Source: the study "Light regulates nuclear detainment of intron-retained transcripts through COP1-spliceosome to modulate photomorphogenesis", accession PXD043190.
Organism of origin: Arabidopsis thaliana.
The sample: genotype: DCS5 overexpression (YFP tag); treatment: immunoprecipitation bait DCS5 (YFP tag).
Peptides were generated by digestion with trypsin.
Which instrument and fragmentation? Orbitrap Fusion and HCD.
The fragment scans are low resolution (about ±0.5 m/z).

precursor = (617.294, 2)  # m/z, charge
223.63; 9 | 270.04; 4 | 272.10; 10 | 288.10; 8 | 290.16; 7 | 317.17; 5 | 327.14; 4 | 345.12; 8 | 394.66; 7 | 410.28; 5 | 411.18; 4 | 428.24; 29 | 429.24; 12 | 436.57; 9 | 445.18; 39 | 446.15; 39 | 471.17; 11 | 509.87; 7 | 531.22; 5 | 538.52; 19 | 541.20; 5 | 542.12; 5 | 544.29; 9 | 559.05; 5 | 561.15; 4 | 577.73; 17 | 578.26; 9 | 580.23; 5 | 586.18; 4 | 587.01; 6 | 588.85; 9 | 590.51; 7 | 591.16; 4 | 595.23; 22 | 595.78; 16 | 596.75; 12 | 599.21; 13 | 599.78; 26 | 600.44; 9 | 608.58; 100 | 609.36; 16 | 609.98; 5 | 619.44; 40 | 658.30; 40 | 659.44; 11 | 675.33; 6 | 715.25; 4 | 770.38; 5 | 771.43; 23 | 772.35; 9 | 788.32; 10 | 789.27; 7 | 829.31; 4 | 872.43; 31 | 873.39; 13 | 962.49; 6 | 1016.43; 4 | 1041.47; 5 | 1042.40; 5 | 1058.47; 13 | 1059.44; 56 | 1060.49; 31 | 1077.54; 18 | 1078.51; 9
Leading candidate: GTGETINDRDR
How sure: 99%
PTMs: none; Calculated monoisotopic mass: 1232.5745 Da; Intensity explained: 60%; Backbone bonds with an ion: 8 of 10; Measured neutral mass: 1232.573 Da; Order not fixed by the main ion series: T5-I6, D8-R9
Peak identities:
* 608.58 = prec-H2O++
* 1059.44 = b10
* 658.30 = y5-NH3
* 446.15 = y3 or b5
* 445.18 = y7++
* 872.43 = y7-NH3
* 1060.49 = b10 isotope
* 428.24 = b5-H2O or y3-H2O
* 771.43 = y6-NH3 or b8-NH3
* 538.52 = y9++
* 1058.47 = y9-NH3
* 873.39 = y7-NH3 isotope
* 659.44 = y5-NH3 isotope
* 272.10 = y2-H2O
* 788.32 = b8 or y6
* 544.29 = y4-NH3
* 588.85 = y10++
* 345.12 = b4
* 290.16 = y2
* 509.87 = y8++
* 675.33 = y5
* 531.22 = a6
* 559.05 = b6
* 1041.47 = b10-H2O
* 541.20 = b6-H2O
* 317.17 = a4
* 327.14 = b4-H2O
* 561.15 = y4